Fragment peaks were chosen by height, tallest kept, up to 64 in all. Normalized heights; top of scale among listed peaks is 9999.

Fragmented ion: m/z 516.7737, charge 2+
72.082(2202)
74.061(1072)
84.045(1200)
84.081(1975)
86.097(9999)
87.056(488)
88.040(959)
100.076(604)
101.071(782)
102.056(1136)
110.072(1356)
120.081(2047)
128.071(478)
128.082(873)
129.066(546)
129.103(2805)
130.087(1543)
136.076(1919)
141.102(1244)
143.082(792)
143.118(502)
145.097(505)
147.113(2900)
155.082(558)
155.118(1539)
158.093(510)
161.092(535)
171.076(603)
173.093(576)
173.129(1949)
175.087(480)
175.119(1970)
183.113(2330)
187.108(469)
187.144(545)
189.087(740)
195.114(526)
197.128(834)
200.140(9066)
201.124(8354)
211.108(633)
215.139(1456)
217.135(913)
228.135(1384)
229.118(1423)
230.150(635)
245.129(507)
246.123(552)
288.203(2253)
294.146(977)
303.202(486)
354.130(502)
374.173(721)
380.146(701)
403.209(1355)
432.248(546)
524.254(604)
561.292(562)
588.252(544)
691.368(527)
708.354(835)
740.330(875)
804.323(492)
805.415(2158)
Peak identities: immonium V 72.08, immonium E-18 84.05, immonium K-17 84.08, immonium L/I 86.10, a_1 87.06, immonium E 102.06, immonium F 120.08, y_1-18 129.10, y_1-17 130.09, y_1 147.11, a_2 200.14, b_2-17 211.11, b_2 228.14, y_3 303.20, int. PFE 374.17, y_7^2 403.21, y_4 432.25, y_5 561.29, y_6 708.35, y_7 805.42
Best match: NIPFEEGVK
Confidence: confident
Modifications: none
Elemental formula: C47H73N11O15
Calculated monoisotopic mass: 1031.5288 Da
Intensity explained: 48%
Bonds covered: 6 of 8
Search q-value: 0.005
Protein match: ATP synthase F(0) complex subunit e, mitochondrial (CELE_R04F11.2, Q21732)
Position in protein: 88-96
Peptide ends: one end was not made by the enzyme
Residues the ladder does not order: N1-I2, G7-V8

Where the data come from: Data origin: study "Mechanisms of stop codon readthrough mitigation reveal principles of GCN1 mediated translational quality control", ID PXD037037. Species listed for the study: Caenorhabditis elegans and Homo sapiens. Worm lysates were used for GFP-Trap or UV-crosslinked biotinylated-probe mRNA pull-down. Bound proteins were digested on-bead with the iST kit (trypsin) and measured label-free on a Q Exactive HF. The protease here was trypsin. Acquisition details: instrument Q Exactive HF, fragmentation HCD.